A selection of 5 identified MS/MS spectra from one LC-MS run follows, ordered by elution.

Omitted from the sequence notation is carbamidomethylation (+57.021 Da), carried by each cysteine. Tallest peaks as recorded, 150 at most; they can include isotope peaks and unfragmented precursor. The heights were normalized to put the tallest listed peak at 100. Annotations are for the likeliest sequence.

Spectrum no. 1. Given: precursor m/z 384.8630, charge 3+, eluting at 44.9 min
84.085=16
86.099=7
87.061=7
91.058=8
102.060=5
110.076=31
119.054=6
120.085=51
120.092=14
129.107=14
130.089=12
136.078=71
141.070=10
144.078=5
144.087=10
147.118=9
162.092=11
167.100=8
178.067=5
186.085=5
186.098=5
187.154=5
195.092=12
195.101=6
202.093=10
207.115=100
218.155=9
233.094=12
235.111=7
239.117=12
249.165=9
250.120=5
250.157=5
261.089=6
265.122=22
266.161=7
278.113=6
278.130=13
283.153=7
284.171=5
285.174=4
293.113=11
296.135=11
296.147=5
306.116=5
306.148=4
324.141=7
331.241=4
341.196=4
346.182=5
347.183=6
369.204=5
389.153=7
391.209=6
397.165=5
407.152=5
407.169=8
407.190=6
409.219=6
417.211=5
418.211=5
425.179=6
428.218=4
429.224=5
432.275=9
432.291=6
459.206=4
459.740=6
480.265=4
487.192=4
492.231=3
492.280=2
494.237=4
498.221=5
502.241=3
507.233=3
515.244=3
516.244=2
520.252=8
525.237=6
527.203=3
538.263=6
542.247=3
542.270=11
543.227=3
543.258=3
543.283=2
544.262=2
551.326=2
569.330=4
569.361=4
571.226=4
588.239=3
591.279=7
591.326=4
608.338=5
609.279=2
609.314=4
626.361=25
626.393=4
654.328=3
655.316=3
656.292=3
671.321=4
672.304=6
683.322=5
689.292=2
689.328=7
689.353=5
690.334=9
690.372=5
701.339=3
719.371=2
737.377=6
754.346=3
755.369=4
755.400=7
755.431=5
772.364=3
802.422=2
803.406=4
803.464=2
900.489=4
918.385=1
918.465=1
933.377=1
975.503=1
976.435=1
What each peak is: 86.10 [imm(L/I)] | 136.08 [imm(Y)] | 207.12 [a2] | 235.11 [b2] | 296.14 [internal GHT] | 331.24 [y3] | 369.20 [y7-H2O(2+)] | 409.22 [internal GHTL] | 425.18 [internal EGHT] | 432.28 [y4] | 459.21 [b8-H2O(2+)] | 459.74 [y8(2+)] | 487.19 [internal YEGH] | 527.20 [b4] | 551.33 [y5-H2O] | 569.33 [y5] | 626.36 [y6] | 755.40 [y7] | 918.47 [y8]
Plausible peptides:
* SFYEGHTLAK, 0.95

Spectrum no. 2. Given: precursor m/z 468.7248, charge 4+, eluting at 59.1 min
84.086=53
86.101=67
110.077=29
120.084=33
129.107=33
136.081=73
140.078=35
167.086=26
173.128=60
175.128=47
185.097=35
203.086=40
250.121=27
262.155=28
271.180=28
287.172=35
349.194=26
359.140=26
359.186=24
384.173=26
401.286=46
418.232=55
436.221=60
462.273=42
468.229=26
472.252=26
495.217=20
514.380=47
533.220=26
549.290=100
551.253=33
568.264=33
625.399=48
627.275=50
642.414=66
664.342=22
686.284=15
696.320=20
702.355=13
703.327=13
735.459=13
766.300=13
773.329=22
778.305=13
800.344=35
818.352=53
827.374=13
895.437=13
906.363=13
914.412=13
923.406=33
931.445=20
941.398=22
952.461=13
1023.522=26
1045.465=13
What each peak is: 271.18 [y2-NH3] | 287.17 [b3] | 462.27 [y4] | 549.29 [y5] | 627.28 [b6-NH3] | 800.34 [b8-H2O] | 818.35 [b8] | 827.37 [y7] | 914.41 [b9-NH3] | 923.41 [y8-H2O] | 931.45 [b9] | 1045.47 [b10]
Plausible peptides:
* KGTNQDSSINYDSSSRL, 0.90

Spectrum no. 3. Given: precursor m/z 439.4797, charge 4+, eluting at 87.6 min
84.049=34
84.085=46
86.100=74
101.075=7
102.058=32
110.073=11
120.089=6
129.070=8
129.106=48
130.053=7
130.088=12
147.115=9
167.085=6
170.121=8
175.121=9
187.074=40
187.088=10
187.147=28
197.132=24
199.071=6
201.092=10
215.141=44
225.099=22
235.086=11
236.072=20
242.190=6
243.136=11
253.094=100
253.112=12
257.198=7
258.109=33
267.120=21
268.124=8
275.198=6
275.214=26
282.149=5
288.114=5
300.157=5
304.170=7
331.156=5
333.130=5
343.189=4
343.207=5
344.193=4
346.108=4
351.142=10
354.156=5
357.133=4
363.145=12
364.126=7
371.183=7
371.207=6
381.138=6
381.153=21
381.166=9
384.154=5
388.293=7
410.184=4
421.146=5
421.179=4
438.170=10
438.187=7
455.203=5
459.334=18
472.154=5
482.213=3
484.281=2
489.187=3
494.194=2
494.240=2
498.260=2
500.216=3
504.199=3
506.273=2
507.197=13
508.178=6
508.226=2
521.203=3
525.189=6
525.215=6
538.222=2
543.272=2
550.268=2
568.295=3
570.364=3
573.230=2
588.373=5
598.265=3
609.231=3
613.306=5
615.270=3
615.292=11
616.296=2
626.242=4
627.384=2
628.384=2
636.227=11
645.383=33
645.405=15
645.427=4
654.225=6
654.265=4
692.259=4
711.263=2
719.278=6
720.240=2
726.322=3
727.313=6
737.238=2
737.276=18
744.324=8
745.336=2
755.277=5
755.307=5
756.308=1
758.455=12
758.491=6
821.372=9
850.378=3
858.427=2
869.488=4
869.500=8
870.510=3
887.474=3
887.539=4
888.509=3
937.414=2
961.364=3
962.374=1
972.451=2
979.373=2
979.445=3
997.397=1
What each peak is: 86.10 [imm(L/I)] | 110.07 [imm(H)] | 130.09 [y1-NH3] | 147.12 [y1] | 225.10 [a2] | 235.09 [b2-H2O] | 253.09 [b2] | 257.20 [y2-H2O] | 258.11 [internal GEA] | 275.21 [y2] | 282.15 [internal EIG-H2O] | 300.16 [internal EIG] | 363.15 [b3-H2O] | 364.13 [b3-NH3] | 381.15 [b3] | 388.29 [y3] | 410.18 [internal HQGS] | 421.15 [b4-NH3] | 459.33 [y4] | 507.20 [b5-H2O] | 508.18 [b5-NH3] | 525.22 [b5] | 570.36 [y5-H2O] | 588.37 [y5] | 627.38 [y6-H2O] | 636.23 [b6-H2O] | 645.38 [y6] | 654.27 [b6] | 737.28 [b7-H2O] | 755.31 [b7] | 756.31 [b7+i] | 758.49 [y7] | 850.38 [b8-H2O] | 869.50 [y8-H2O] | 870.51 [y8-H2O+i] | 887.54 [y8]
Plausible peptides:
* DHQGSETIEIGEAIKK, 0.99

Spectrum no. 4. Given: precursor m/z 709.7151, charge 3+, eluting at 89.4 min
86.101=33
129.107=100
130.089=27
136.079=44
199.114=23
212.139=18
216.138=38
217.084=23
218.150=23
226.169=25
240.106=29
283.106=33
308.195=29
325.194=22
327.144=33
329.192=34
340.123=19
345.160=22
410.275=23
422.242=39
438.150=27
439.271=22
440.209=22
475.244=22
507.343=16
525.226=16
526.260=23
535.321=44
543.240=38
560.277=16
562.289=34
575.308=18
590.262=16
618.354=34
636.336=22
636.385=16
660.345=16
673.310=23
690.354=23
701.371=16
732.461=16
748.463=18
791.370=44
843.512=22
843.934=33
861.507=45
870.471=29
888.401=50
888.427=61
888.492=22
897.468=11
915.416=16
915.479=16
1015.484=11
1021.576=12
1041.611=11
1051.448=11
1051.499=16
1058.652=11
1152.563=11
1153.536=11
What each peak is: 212.14 [b4-H2O(2+)] | 216.14 [b2] | 218.15 [y2] | 308.20 [internal PPI] | 422.24 [internal PPIN] | 475.24 [y4] | 526.26 [y9(2+)] | 535.32 [internal PPINL] | 543.24 [internal PTQSE] | 562.29 [y5] | 618.35 [b6-NH3] | 673.31 [y6-NH3] | 690.35 [y6] | 748.46 [b7] | 843.93 [y15(2+)] | 888.43 [y8] | 1051.50 [y9] | 1058.65 [b10-H2O] | 1152.56 [y10]
Plausible peptides:
* SKPKPPINLTYPTQSEQAK, 0.99

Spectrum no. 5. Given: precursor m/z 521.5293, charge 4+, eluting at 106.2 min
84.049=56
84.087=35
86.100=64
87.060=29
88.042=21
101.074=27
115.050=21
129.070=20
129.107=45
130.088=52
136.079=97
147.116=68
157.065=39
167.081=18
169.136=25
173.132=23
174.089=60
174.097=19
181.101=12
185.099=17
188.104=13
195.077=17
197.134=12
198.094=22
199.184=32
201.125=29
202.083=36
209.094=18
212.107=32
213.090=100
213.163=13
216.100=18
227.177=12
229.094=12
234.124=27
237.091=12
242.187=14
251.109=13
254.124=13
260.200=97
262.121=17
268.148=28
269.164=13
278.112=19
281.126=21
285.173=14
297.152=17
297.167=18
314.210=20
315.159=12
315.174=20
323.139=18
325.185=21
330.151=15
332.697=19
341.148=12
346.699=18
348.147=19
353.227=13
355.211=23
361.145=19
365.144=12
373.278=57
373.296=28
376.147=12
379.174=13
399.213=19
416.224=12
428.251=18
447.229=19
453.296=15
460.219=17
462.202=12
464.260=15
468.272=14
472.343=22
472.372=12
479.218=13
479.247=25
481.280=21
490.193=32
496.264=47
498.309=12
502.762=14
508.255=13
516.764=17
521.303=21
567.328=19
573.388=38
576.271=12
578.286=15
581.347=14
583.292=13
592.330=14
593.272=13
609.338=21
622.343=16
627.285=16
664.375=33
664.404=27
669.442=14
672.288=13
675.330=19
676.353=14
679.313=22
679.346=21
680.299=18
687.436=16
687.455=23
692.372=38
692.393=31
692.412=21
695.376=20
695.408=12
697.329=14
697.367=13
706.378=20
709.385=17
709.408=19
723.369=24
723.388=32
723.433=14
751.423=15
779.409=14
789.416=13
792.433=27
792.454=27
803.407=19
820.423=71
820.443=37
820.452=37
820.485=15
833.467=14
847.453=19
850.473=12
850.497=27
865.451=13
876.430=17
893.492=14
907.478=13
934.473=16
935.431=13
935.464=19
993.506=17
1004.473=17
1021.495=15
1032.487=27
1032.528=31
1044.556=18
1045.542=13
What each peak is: 130.09 [y1-NH3] | 174.09 [a2] | 202.08 [b2] | 242.19 [y2-H2O] | 260.20 [y2] | 281.13 [b3-H2O] | 373.28 [y3] | 447.23 [b8(2+)] | 472.34 [y4] | 573.39 [y5] | 679.31 [b6-H2O] | 680.30 [b6-NH3] | 687.44 [y6] | 697.33 [b6] | 833.47 [y7-NH3] | 850.50 [y7] | 876.43 [b8-NH3] | 1004.47 [b9-NH3] | 1021.50 [b9] | 1044.56 [y9-H2O] | 1045.54 [y9-NH3]
Plausible peptides:
* NSPNQRPVQPDYNTVIIK, 0.90

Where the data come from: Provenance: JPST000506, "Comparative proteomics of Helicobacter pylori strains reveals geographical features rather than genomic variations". Peptides were generated by digestion with trypsin.